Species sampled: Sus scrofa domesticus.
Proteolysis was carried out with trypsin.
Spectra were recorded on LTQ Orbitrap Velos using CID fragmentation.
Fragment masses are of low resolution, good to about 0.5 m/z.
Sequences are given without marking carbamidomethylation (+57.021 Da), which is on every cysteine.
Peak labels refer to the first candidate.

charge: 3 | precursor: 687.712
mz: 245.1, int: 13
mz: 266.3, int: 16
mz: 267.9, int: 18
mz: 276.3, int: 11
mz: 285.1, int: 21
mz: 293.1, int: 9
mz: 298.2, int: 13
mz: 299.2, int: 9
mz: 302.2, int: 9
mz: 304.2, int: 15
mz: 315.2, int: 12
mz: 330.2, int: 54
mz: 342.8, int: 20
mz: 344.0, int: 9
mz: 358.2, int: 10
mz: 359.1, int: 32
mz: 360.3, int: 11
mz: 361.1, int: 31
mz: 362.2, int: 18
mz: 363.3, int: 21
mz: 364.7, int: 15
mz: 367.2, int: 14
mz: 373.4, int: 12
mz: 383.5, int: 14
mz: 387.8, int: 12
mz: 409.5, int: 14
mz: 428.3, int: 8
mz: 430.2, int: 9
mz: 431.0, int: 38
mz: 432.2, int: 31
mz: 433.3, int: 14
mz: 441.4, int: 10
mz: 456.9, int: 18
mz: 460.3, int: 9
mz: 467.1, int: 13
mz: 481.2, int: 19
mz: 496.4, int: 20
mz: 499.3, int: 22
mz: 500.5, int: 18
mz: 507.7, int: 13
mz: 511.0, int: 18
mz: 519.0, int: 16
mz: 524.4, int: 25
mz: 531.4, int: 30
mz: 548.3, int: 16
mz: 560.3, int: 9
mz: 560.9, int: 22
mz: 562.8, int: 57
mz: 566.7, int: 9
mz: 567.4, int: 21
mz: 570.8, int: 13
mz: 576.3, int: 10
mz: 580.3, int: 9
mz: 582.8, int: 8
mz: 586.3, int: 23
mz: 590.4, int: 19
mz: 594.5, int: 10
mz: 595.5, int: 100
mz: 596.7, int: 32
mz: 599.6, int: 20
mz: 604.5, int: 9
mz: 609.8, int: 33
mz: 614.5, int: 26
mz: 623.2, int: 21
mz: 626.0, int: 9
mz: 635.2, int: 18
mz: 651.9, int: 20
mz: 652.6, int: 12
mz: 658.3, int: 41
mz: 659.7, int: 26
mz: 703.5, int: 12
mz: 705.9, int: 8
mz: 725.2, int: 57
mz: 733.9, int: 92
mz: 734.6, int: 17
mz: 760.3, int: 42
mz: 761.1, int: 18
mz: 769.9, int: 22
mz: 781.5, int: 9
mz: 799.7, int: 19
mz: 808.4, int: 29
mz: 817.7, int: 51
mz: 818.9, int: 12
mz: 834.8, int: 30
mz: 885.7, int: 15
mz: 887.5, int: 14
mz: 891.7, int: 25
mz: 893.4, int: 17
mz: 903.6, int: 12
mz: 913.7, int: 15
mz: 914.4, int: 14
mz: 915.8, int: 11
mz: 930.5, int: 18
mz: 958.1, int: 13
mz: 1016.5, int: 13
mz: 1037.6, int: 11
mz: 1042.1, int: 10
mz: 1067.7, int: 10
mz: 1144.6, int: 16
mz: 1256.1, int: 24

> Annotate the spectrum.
{"b3": 298.2, "y6(2+)": 330.2, "y3": 361.1, "b5": 524.4, "y5": 531.4, "y11(2+)": 582.8, "b6": 595.5, "b12(2+)": 623.2, "y14(2+)": 733.9, "y7": 760.3, "y8": 817.7, "y9": 930.5, "b19(2+)": 958.1}

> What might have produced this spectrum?
ISPLLASQSM[Oxidation]SIGTQIGTLK
Estimated probability: 99%
Other candidates: none

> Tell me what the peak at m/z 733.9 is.
m/z 733.9: y14(2+), the last 14 residues (SQSMSIGTQIGTLK), charge 2+.

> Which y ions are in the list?
y3, y5, y6, y7, y8, y9, y11 and y14.